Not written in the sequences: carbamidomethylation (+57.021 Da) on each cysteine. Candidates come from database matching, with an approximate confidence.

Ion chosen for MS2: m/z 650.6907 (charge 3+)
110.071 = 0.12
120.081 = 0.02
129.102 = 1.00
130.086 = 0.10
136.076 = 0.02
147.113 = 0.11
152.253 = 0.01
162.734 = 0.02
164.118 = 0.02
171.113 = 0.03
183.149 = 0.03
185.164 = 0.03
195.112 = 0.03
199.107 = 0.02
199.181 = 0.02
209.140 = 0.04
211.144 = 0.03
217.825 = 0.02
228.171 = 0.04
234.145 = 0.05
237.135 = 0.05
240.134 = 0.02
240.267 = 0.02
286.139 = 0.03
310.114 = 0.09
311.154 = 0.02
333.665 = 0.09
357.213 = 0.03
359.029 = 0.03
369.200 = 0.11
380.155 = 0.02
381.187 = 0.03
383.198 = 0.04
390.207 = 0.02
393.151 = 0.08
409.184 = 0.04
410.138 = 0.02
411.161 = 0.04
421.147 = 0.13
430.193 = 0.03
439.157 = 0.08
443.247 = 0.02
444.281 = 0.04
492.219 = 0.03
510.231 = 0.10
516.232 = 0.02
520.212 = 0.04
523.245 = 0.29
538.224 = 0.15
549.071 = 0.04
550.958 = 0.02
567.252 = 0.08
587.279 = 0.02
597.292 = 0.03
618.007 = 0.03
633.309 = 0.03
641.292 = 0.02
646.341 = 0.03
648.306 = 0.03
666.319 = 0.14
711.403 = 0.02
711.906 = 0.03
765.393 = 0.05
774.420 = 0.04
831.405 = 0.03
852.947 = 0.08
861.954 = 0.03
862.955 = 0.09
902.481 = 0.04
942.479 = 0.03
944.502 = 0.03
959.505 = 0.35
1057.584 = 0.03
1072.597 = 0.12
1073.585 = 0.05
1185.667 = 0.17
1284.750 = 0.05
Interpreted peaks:
110.071,imm. H
129.102,y1-H2O
130.086,y1-NH3
147.113,y1
199.107,b4-NH3++
211.144,b2-NH3
228.171,b2
234.145,y2
310.114,internal GDH
333.665,b6++
357.213,b3
390.207,b7++
430.193,internal KEGD
439.157,internal EGDH
444.281,y4
648.306,b6-H2O
666.319,b6
711.403,y12++
711.906,y12++ iso1
852.947,y15-H2O++
861.954,y15++
902.481,b16++
1284.750,y11
Leading candidate: VKEGDHIIIGQCRPLSK
Posterior probability: 50%
Other possibilities: VKEGDHLIIGQCRPLSK (50%)
Leucine and isoleucine cannot be told apart here.
Measured neutral mass: 1949.050 Da

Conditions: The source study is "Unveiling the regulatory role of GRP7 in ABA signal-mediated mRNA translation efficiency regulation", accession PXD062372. The material is from Arabidopsis thaliana. Sample details: material: seedlings, 3 days old; strain: Col-0; genotype: pACTIN2::FLAG-eL18y transgenic; extract: anti-FLAG immunoprecipitate; method: in-gel digest, nanoLC-MS/MS Q Exactive. Protease for the digest: trypsin. Fragmentation mode: HCD.